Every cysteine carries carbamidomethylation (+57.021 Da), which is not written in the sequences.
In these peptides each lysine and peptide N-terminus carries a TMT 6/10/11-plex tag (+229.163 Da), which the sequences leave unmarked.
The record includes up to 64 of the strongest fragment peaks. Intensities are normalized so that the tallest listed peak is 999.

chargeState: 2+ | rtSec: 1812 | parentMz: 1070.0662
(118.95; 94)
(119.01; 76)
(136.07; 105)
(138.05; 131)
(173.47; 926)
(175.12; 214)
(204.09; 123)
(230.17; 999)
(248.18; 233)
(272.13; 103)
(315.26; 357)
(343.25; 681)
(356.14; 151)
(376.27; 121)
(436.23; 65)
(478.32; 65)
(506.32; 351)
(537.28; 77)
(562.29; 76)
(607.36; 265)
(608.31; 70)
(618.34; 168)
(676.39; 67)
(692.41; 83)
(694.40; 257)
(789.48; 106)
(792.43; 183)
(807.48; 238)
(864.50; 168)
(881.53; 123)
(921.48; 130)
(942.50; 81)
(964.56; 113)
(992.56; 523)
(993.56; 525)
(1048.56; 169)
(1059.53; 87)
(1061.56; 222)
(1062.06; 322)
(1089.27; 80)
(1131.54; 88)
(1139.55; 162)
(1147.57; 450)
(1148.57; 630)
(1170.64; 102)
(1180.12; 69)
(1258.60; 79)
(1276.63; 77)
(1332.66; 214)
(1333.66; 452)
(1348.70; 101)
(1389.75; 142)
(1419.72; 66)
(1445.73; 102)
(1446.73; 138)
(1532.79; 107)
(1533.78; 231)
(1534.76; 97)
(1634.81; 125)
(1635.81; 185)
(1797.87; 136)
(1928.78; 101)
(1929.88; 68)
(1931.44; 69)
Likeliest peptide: IYTSLGQPEEALATFNR (confident)
Theoretical neutral mass: 2138.1211 Da | Error: -1.5 ppm | Bond coverage: 13 of 16 | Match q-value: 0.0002 | From protein: J domain-containing protein (CTHT_0070140, G0SHI5) | Precursor neutral mass: 2138.118 Da | Order not shown by the fragments: P8-E9, A11-L12, F15-N16
Ions assigned: 175.12 (y1) | 436.23 (y3) | 537.28 (y4) | 608.31 (y5) | 792.43 (y7) | 921.48 (y8) | 1147.57 (y10) | 1332.66 (y12) | 1445.73 (y13) | 343.25 (b1) | 506.32 (b2) | 607.36 (b3) | 694.40 (b4) | 807.48 (b5) | 864.50 (b6) | 992.56 (b7) | 272.13 (y2-NH3) | 1258.60 (y11-NH3) | 676.39 (b4-H2O) | 789.48 (b5-H2O) | 315.26 (a1) | 478.32 (a2) | 964.56 (a7) | 1061.56 (precursor-NH3++) | 356.14 (int(PEE)) | 136.07 (Imm-Y) | 230.17 (tag ion) | 993.56 (b7 isotope) | 1062.06 (precursor-NH3++ isotope) | 1148.57 (y10 isotope) | 1446.73 (y13 isotope)

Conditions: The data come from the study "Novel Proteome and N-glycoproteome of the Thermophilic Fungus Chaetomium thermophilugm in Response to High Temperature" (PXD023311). Sample origin: Thermochaetoides thermophila. Recorded for this sample: strain: CGMCC 3.17990; material: mycelium; medium: CCM medium; time: 3 days growth; temperature: 30, 50 and 55 °C mixed in one TMT set; fraction: 9. Protease: trypsin. Spectra from Q Exactive Plus, fragmentation method HCD.